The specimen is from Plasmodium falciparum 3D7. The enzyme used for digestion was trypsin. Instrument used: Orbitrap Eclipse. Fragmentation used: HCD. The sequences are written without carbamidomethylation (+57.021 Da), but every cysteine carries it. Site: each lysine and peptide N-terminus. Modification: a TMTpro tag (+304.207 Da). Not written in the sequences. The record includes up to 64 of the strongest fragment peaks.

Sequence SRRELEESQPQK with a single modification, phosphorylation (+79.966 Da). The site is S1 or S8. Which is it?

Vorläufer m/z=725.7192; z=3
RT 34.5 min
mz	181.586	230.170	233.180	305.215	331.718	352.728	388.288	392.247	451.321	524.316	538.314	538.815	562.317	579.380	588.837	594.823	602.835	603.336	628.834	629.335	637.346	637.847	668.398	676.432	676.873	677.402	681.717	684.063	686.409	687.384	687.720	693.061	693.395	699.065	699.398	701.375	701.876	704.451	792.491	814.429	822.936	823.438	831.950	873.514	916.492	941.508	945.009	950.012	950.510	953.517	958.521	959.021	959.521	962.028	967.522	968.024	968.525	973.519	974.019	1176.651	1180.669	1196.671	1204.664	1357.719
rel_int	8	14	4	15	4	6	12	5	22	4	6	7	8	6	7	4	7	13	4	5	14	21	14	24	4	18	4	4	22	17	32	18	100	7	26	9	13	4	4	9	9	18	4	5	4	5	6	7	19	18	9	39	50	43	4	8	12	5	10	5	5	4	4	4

b3++ at 352.728, b6++ at 538.314 and b7++ at 602.835 can be explained by S8 but not by S1. So it is S8: SRRELEES[Phospho]QPQK.

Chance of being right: 0.99
Annotation:
305.22	cleaved tag
352.73	b3++
392.25	b1+
451.32	y1+
538.31	b6++
538.82	b6++ isotope
579.38	y2+
602.84	b7++
637.35	b8-H3PO4++
637.85	b8-H3PO4++ isotope
676.43	y3+
693.06	parent-H3PO4+++
701.38	b9-H3PO4++
701.88	b9-H3PO4++ isotope
704.45	b3+
873.51	y5-H3PO4+
1204.66	b7+